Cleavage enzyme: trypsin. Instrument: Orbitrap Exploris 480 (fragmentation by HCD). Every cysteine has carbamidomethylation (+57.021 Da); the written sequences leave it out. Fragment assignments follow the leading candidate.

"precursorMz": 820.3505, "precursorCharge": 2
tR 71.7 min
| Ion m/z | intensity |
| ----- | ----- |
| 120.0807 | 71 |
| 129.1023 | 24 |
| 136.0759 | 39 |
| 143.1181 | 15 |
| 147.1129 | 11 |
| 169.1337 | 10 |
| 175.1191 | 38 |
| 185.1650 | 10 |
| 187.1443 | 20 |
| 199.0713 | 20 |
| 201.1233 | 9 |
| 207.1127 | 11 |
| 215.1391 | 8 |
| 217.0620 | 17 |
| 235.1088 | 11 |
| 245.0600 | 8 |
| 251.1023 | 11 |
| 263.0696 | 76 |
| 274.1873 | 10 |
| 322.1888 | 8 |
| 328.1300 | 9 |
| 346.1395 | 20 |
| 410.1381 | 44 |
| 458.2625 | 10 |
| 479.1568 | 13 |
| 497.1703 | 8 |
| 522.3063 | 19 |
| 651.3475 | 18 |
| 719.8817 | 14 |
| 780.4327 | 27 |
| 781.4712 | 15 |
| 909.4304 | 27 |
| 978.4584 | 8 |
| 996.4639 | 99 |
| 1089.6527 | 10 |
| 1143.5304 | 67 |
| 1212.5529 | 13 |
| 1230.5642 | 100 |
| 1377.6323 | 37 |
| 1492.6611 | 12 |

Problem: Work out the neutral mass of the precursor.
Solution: Taking the proton mass 1.00728 off the m/z and then multiplying by 2 gives 1638.686 Da.

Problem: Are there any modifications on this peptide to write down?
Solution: Yes, list oxidation on M1.

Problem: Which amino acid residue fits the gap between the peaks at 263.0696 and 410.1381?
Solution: They sit 147.0685 apart, and that matches phenylalanine (F) (residue mass 147.0684).

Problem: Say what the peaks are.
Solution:
* 120.0807 = Imm-F
* 175.1191 = y1
* 199.0713 = b2-CH4SO
* 201.1233 = SL internal
* 207.1127 = FS-CO internal
* 235.1088 = FS internal
* 245.0600 = b2-H2O
* 263.0696 = b2
* 322.1888 = y2
* 346.1395 = b3-CH4SO
* 410.1381 = b3
* 479.1568 = b4-H2O
* 497.1703 = b4
* 522.3063 = y4
* 651.3475 = y5
* 909.4304 = y7
* 978.4584 = y8-H2O
* 996.4639 = y8
* 1143.5304 = y9
* 1212.5529 = y10-H2O
* 1230.5642 = y10
* 1377.6323 = y11
* 1492.6611 = y12

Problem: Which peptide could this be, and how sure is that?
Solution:
1) M(+15.99)DFSFSEEESLFR (confidence 99%)

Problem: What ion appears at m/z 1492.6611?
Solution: m/z 1492.6611 is assigned as y12, that is, the last 12 residues (DFSFSEEESLFR), charge 1+.